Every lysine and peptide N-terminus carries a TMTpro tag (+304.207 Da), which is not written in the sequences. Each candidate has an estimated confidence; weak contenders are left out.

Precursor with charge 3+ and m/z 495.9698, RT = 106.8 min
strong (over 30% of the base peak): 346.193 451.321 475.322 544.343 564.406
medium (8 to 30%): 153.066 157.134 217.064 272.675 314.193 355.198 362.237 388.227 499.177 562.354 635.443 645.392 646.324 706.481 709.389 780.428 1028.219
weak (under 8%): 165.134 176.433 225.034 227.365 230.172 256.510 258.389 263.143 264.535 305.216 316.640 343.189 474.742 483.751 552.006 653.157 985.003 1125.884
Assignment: GLSM[Oxidation]AAALK, probability 99%
Chemical formula: C53[13C]14H118N12[15N]4O18S | Explained intensity: 55% | Backbone bonds with an ion: 8 of 8
Fragment ions:
m/z 451.321: y1+
m/z 564.406: y2+
m/z 635.443: y3+
m/z 706.481: y4+
m/z 362.237: b1+
m/z 475.322: b2+
m/z 562.354: b3+
m/z 709.389: b4+
m/z 780.428: b5+
m/z 544.343: b3-H2O+
m/z 645.392: b4-CH4SO+
m/z 305.216: intact tag

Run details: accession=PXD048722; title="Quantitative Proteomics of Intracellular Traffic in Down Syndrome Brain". Sample species: Mus musculus. The sample: strain: Ts65Dn x B6C3F1 offspring; material: cerebral cortex synaptic fraction; extract: Triton-insoluble synaptic fraction. The peptides come from proteins digested with trypsin. Which instrument? Orbitrap Fusion.